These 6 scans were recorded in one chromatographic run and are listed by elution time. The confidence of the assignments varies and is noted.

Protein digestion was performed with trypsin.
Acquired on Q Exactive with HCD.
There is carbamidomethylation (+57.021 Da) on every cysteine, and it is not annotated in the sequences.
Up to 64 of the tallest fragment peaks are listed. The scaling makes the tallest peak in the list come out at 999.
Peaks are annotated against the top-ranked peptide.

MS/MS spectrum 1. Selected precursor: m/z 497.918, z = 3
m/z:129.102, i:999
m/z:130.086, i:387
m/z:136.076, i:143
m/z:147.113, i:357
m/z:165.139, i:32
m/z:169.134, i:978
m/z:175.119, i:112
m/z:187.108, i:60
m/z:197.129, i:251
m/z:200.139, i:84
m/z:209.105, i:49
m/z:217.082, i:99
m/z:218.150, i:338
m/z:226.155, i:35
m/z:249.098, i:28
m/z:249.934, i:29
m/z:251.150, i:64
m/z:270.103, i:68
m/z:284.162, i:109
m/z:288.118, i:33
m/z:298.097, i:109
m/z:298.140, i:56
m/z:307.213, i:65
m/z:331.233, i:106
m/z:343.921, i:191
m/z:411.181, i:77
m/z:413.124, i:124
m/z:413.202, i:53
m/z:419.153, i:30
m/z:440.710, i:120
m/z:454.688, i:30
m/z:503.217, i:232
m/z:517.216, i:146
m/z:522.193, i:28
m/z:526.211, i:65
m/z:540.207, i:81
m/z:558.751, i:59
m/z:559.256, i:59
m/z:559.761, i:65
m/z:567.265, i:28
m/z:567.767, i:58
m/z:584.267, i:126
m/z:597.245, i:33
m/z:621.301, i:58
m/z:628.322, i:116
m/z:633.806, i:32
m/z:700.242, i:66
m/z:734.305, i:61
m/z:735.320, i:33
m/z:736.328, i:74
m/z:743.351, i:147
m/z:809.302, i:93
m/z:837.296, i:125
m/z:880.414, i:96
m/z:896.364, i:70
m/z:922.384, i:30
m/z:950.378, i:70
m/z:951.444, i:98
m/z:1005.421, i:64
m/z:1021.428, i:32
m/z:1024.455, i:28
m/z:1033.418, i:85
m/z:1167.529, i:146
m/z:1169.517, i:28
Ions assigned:
  129.102 y1-H2O
  130.086 y1-NH3
  147.113 y1
  218.150 y2
  743.351 y6
  1167.529 y10
  584.267 y10++
  413.124 internal HN(deam)C
  440.710 y7++
  628.322 y5
  284.162 internal PVS
  331.233 y3
  951.444 y8
  880.414 y7
  200.139 y2-H2O
  411.181 internal CHL
  526.211 internal N(deam)CHL
  307.213 b3-H2O
  621.301 internal PVSEAH
  413.202 internal PVSE
  226.155 b2
  288.118 internal SEA
  633.806 y11++
  1024.455 b9
Ranked matches: {"KPVSEAHN(deam)CHLAK": 0.99}

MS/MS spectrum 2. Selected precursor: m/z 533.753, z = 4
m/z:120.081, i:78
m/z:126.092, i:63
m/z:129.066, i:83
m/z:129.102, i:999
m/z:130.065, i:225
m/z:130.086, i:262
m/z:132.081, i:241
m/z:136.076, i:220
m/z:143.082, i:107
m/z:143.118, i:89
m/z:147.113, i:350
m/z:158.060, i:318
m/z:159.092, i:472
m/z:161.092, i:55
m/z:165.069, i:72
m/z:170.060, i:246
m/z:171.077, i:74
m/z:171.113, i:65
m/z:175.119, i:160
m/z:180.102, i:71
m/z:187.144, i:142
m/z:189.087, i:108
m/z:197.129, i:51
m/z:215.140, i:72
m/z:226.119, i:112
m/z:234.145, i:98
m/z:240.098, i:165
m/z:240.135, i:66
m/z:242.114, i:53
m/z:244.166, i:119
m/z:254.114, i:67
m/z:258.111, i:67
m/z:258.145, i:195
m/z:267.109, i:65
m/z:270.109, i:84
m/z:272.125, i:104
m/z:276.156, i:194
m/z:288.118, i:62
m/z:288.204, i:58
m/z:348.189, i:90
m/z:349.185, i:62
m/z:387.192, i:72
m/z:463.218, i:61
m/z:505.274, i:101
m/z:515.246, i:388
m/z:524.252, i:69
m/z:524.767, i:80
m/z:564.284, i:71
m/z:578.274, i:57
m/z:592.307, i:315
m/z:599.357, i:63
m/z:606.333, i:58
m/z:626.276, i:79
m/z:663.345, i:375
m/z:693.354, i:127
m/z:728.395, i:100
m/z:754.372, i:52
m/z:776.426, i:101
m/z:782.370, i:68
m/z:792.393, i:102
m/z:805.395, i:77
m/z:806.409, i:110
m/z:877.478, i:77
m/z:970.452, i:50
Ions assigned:
  129.102 y1-H2O
  159.092 imm W
  147.113 y1
  130.086 y1-NH3
  136.076 imm Y
  234.145 y2
  348.189 y3
  626.276 y5
  463.218 y4
  754.372 y6
  970.452 y8
Ranked matches: {"WDTNKIEHHTDKYDNSK as its M+1 isotope": 0.90}

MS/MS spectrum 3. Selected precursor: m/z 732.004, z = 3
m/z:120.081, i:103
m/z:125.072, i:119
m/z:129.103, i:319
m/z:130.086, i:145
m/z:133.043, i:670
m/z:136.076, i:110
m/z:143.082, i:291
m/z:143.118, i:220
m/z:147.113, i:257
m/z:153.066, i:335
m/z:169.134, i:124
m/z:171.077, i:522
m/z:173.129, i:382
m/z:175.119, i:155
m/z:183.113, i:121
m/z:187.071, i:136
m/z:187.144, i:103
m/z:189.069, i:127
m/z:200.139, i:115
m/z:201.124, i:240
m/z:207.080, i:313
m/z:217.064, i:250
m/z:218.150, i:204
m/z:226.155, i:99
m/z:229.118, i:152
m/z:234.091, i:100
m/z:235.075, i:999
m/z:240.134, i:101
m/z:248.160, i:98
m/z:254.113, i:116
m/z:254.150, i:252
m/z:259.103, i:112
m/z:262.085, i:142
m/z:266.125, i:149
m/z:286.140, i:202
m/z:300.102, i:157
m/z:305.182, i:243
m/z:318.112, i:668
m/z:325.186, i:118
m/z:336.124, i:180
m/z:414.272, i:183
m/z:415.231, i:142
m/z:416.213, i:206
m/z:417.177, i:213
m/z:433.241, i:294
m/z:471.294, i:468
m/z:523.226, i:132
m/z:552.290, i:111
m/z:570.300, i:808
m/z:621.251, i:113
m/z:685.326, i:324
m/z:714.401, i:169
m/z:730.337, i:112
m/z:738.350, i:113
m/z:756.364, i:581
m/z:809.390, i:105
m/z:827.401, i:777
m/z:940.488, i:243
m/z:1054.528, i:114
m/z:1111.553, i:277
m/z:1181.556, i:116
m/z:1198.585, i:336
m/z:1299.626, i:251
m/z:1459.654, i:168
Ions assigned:
  235.075 b2
  570.300 y5
  827.401 y8
  133.043 imm C(cam)
  318.112 b3-H2O
  756.364 y7
  171.077 b2-CH4SO
  173.129 internal TV-CO
  1198.585 y12
  685.326 y6
  129.103 y1-H2O
  207.080 a2
  433.241 y4
  143.082 internal AA
  1111.553 y11
  147.113 y1
  1299.626 y13
  217.064 b2-H2O
  305.182 y3
  940.488 y9
  201.124 internal TV
  417.177 b4-H2O
  416.213 y4-NH3
  286.140 internal VEG
  336.124 b3
  1459.654 y14
  229.118 internal VE
  266.125 internal HQ
  130.086 y1-NH3
  262.085 internal CT
  415.231 y4-H2O
  187.071 internal EG
  183.113 internal TV-H2O
  1181.556 y12-NH3
  1054.528 y10
  738.350 y7-H2O
  621.251 b6
  259.103 internal SGN
  730.337 y14++
  552.290 y5-H2O
  809.390 y8-H2O
  234.091 internal CT-CO
  248.160 y2
Ranked matches: {"M(ox)STVEGICTSGNLAADHQGTK as its M+1 isotope": 0.99}

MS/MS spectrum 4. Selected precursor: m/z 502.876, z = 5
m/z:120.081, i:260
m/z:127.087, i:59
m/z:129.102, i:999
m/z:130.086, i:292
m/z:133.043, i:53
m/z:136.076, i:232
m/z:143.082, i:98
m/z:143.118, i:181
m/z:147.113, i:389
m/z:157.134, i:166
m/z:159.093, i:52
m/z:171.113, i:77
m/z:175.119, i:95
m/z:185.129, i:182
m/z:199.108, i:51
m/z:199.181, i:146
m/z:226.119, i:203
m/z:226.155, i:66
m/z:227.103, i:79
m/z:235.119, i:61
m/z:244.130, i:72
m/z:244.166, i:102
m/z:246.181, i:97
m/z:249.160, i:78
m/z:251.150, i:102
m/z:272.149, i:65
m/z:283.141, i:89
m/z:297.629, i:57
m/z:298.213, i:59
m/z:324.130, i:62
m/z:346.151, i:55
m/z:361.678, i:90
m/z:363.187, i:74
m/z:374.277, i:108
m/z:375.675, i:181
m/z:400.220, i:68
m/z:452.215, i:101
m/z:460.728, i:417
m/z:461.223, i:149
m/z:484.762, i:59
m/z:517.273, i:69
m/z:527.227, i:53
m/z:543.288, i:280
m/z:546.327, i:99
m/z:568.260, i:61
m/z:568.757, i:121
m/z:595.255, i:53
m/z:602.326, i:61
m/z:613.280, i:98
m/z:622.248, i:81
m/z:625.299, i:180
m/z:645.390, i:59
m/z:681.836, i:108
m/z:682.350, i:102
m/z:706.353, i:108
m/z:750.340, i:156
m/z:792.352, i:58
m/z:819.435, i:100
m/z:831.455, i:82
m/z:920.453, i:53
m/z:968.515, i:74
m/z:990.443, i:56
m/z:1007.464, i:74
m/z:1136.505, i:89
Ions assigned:
  129.102 y1-H2O
  460.728 b8++
  147.113 y1
  130.086 y1-NH3
  375.675 b6++
  750.340 b6
  374.277 y3
  452.215 b8-NH3++
  546.327 y5
  613.280 b5
  246.181 y2
  283.141 internal GPQ
  831.455 y8
  622.248 internal PEEEH
  968.515 y9
  517.273 b9++
  400.220 internal VGDK
  226.155 b2
  324.130 internal HAD
  602.326 b11++
  645.390 y6
  484.762 y9++
  920.453 b8
Ranked matches: {"KPEEEHLGILGPQLHADVGDKVK as its M+1 isotope": 0.99}

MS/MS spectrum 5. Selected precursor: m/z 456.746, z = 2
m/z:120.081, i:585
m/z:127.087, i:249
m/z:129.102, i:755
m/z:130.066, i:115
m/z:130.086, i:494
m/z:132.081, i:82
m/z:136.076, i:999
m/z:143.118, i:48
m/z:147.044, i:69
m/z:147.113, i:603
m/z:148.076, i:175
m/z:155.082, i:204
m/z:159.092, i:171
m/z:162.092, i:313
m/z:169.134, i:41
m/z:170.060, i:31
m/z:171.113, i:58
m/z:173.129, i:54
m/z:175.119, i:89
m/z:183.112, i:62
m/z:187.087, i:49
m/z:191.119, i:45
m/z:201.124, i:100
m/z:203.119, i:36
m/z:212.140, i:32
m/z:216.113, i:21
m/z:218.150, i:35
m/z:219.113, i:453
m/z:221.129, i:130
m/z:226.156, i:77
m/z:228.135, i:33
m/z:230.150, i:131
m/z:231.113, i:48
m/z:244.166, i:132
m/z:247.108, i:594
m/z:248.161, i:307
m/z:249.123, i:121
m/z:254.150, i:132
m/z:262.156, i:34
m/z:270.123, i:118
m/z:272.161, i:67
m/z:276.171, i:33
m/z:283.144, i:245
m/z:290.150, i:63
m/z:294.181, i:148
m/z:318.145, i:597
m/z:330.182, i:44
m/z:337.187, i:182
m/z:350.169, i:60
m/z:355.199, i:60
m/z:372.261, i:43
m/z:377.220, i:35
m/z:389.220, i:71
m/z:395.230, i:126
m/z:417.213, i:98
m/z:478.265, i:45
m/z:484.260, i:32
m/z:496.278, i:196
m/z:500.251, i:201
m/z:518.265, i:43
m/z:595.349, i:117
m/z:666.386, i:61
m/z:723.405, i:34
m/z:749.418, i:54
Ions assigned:
  136.076 imm Y
  129.102 y1-H2O
  147.113 y1
  318.145 b3
  247.108 b2
  120.081 imm F
  130.086 y1-NH3
  219.113 a2
  162.092 a1
  248.161 y2
  500.251 b5-H2O
  496.278 y4
  254.150 internal AVT-H2O
  230.150 y2-H2O
  221.129 internal TF-CO
  395.230 y3
  249.123 internal TF
  595.349 y5
  201.124 internal VT
  417.213 b4
  389.220 a4
  272.161 internal AVT
  290.150 a3
  183.112 internal VT-H2O
  666.386 y6
  350.169 internal TFT
  171.113 internal AV
  173.129 internal VT-CO
  143.118 internal AV-CO
  231.113 internal TF-H2O
  478.265 y4-H2O
  518.265 b5
  377.220 y3-H2O
  723.405 y7
  228.135 internal GAV
Ranked matches: {"(+26)-YGAVTFTK": 0.90}

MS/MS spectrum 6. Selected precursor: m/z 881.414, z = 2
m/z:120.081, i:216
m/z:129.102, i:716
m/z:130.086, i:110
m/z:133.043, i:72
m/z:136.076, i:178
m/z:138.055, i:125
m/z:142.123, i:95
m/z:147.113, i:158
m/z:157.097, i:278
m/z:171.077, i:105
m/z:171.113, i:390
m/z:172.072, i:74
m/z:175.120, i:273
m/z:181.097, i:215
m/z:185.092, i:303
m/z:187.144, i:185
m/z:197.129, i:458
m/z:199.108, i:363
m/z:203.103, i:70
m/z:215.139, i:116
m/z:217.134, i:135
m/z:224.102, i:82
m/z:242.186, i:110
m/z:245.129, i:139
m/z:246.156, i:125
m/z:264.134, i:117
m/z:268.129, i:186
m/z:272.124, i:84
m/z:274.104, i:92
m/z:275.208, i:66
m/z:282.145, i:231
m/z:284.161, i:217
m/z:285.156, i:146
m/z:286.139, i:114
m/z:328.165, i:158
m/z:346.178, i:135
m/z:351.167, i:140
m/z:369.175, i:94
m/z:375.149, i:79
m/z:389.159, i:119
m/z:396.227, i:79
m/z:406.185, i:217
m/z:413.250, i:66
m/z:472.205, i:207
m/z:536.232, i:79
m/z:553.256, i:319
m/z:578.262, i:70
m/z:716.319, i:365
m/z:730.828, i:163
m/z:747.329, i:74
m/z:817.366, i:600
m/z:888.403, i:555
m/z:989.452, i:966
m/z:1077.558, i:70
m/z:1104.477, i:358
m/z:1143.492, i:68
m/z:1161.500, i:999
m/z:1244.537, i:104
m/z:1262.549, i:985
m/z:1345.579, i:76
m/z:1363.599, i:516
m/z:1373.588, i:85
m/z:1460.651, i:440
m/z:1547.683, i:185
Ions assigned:
  1161.500 y10
  1262.549 y11
  989.452 y8
  817.366 y6
  888.403 y7
  1363.599 y12
  197.129 b2-H2O
  1460.651 y13
  171.113 internal PT-CO
  716.319 y5
  199.108 internal PT
  1104.477 y9
  553.256 y4
  185.092 internal SP
  157.097 internal SP-CO
  175.120 y1
  406.185 y3
  284.161 b3-H2O
  120.081 imm F
  181.097 internal PT-H2O
  472.205 internal PTTGD
  268.129 internal TSP-H2O
  187.144 a2
  1547.683 y14
  136.076 imm Y
  730.828 y13++
  246.156 y2
  389.159 y3-NH3
  215.139 b2
  286.139 internal TSP
  1244.537 y11-H2O
  274.104 internal TGD
  536.232 y4-NH3
  375.149 internal TTGD
  1345.579 y12-H2O
  133.043 imm C(cam)
  203.103 internal TT
  1143.492 y10-H2O
Ranked matches: {"ITSPTTGDTATYFCAR": 0.75, "anything else": 0.25}